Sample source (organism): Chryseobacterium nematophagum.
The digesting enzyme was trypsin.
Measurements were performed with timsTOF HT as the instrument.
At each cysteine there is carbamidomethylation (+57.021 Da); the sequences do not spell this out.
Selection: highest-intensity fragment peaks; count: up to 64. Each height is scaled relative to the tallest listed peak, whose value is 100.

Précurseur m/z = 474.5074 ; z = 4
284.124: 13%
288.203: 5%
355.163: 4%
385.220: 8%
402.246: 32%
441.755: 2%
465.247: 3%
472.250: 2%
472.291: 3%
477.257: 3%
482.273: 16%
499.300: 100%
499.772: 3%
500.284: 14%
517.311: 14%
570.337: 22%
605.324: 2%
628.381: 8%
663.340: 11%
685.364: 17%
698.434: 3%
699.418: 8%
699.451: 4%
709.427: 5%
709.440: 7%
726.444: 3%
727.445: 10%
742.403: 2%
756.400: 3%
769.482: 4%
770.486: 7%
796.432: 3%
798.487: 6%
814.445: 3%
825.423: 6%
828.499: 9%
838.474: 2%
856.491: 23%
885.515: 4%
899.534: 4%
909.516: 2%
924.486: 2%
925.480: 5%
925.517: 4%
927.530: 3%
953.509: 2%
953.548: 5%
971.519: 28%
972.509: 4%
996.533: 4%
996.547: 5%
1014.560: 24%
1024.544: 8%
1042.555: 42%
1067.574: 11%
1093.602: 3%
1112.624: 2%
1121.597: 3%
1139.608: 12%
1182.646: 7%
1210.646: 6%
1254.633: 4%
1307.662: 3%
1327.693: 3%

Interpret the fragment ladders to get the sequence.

Given a precursor m/z of 474.5074 and a charge of 4+, the neutral mass equals 1894.000 Da.

In the y series, reading runs from the C-terminus and begins at water plus a proton (19.018):
y2 288.203: +269.185 = a gap (could be L/I + R, in either order)
y3 402.246: +114.043 = N
y4 499.300: +97.054 = P
y5 570.337: +71.037 = A
y6 685.364: +115.027 = D
y7 756.400: +71.036 = A
y9 924.486: +168.086 = a gap (could be A + P, in either order)
Remaining mass between the last y ion and MH+: 970.52 = a gap of unknown composition

b fragments, read from the N-terminus, starting with one proton (1.007):
b ion 500.284: +499.277 = a gap of unknown composition
b ion 628.381: +128.097 = K
b ion 727.445: +99.064 = V
b ion 856.491: +129.046 = E
b ion 971.519: +115.028 = perhaps D
b ion 1042.555: +71.036 = A
b ion 1139.608: +97.053 = P
b ion 1210.646: +71.038 = A

What the steps support is [499.277]KVE[115.028]APADAPN[269.185]; they leave the rest open.

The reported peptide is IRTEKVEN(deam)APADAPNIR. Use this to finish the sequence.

499.277 = IRTE (calculated 499.275)
115.028 = N(deam) (calculated 115.027)
269.185 = IR (calculated 269.185)
Calculated mass 1893.991 Da; observed 1894.000 Da.

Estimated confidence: confident, 99%
Assignments: 499.300 (y4); 1042.555 (b9); 402.246 (y3); 971.519 (b8); 1014.560 (a9); 856.491 (b7); 570.337 (y5); 685.364 (y6); 482.273 (b4-H2O); 500.284 (b4); 284.124 (internal-N(deam)AP); 1139.608 (b10); 663.340 (b12(2+)); 727.445 (b6); 828.499 (a7); 628.381 (b5); 1024.544 (b9-H2O); 385.220 (y3-NH3); 1182.646 (a11); 709.440 (b6-H2O); 1210.646 (b11); 288.203 (y2); 699.451 (a6); 355.163 (internal-N(deam)APA); 477.257 (b8-H2O(2+)); 756.400 (y7); 1121.597 (b10-H2O); 472.291 (a4); 1307.662 (b12-H2O); 953.509 (b8-H2O); 838.474 (b7-H2O); 924.486 (y9)